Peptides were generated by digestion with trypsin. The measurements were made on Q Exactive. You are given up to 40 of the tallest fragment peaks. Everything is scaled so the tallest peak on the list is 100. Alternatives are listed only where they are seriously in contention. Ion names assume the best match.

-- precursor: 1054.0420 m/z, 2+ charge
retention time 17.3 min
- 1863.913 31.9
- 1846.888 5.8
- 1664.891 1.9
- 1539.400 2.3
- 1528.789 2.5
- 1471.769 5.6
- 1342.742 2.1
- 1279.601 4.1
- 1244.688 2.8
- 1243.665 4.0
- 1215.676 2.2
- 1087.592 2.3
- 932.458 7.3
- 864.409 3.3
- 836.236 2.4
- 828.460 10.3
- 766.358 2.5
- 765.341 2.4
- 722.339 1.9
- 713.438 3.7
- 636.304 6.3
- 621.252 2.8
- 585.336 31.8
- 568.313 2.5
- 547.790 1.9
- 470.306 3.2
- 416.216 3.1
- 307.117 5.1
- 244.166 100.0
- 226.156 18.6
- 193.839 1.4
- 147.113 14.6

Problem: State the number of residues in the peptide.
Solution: 19 residues in total.

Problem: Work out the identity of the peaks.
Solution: 147.113 y(1); 244.166 y(2); 416.216 y(4); 636.304 y(6); 765.341 y(7); 864.409 y(8); 1279.601 y(12); 470.306 b(4); 585.336 b(5); 713.438 b(6); 828.460 b(7); 1243.665 b(11); 1342.742 b(12); 1471.769 b(13); 1528.789 b(14); 1863.913 b(17); 932.458 b(17)^2; 226.156 y(2)-H2O; 568.313 b(5)-NH3; 1846.888 b(17)-NH3; 1215.676 a(11)

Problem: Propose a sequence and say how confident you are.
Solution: RVTIDKDNSTIVEGYGDPK [99%]

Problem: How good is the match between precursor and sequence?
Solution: Since the calculated m/z is 1054.0369, the error works out to +4.8 ppm.

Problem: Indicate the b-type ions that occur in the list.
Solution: b4, b5, b6, b7, b11, b12, b13, b14 and b17.